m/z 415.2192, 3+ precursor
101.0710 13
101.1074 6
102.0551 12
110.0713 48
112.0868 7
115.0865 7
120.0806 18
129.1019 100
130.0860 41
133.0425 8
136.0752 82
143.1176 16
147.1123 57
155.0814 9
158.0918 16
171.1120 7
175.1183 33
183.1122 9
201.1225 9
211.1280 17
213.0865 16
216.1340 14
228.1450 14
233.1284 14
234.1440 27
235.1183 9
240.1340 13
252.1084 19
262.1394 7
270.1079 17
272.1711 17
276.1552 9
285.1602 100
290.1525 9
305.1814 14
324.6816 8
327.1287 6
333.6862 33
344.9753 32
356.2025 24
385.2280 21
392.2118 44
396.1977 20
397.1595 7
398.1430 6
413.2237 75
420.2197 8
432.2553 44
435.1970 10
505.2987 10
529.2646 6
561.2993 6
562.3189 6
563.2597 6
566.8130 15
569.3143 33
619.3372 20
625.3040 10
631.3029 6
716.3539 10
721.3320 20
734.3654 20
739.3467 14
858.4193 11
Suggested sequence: RAQGPDGGLSASK, probability 99%
Modified residues: none; Chemical formula: C50H86N18O19; Monoisotopic mass: 1242.6317 Da; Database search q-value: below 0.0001; Neutral mass: 1242.636 Da; Order not shown by the fragments: R1-A2
Peak identities: 129.1019 -> y1-H2O, 413.2237 -> b4, 147.1123 -> y1, 392.2118 -> y4, 130.0860 -> y1-NH3, 234.1440 -> y2, 356.2025 -> b3, 385.2280 -> a4, 721.3320 -> b8-H2O, 734.3654 -> y8, 396.1977 -> b4-NH3, 619.3372 -> y7, 270.1079 -> internal-GPD, 305.1814 -> y3, 739.3467 -> b8, 228.1450 -> b2, 216.1340 -> y2-H2O, 101.0710 -> immonium Q, 625.3040 -> b6, 505.2987 -> y5, 716.3539 -> y8-H2O, 112.0868 -> immonium R-NH3, 562.3189 -> y6, 327.1287 -> internal-GPDG, 101.1074 -> immonium K

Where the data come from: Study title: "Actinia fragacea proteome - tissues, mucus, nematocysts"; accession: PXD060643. organism=Actinia fragacea. Recorded for this sample: material: nematocysts; extract: SDT buffer protein extract, trypsin digest. Proteins were proteolysed with trypsin. Data were collected on Q Exactive HF.